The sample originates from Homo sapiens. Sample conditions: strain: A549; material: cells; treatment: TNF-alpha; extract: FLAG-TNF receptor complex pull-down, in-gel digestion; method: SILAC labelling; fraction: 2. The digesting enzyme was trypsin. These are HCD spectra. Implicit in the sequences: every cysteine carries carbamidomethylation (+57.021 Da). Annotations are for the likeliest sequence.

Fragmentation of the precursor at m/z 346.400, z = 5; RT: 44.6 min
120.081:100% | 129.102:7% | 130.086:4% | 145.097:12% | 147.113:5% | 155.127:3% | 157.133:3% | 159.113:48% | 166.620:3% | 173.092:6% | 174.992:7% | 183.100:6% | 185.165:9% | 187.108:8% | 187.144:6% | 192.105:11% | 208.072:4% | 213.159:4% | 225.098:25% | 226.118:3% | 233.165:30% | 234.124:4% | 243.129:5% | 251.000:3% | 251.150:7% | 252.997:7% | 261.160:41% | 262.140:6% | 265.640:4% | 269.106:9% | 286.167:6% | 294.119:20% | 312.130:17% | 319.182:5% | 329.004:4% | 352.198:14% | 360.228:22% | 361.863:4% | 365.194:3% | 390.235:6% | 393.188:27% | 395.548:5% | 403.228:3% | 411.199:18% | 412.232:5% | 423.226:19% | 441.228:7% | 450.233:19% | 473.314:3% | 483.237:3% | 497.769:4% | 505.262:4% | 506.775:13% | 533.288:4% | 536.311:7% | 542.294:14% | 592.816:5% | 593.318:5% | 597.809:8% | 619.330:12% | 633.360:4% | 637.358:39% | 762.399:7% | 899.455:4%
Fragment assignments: y1 147.113, y2 262.140, y3 390.235, y4 505.262, y5 633.360, y6 762.399, y7 899.455, y7 2+ 450.233, y8 2+ 506.775, y9 2+ 542.294, y9 3+ 361.863, y10 2+ 592.816, y10 3+ 395.548, b2 261.160, b3 360.228, b4 473.314, y1-H2O 129.102, y1-NH3 130.086, y3-NH3 2+ 187.108, y7-H2O 2+ 441.228, y8-H2O 2+ 497.769, y9-H2O 2+ 533.288, y11-H2O 2+ 619.330, a2 233.165, internal AT-CO 145.097, internal AT 173.092, internal IV-CO 185.165, internal IV 213.159, internal LH 251.150, Imm-F 120.081, y10 2+ isotope 593.318
Top candidate: FIVLATALHEKDKDK - secure
Mods: none | Formula: C79H130N20O23 | Explained intensity: 52% | Bonds covered: 13 of 14 | From protein: Rho guanine nucleotide exchange factor 10 (ARHGEF10, O15013) | Protein positions: 1214-1228 | Neutral mass: 1726.964 Da | Residues the ladder does not order: F1-I2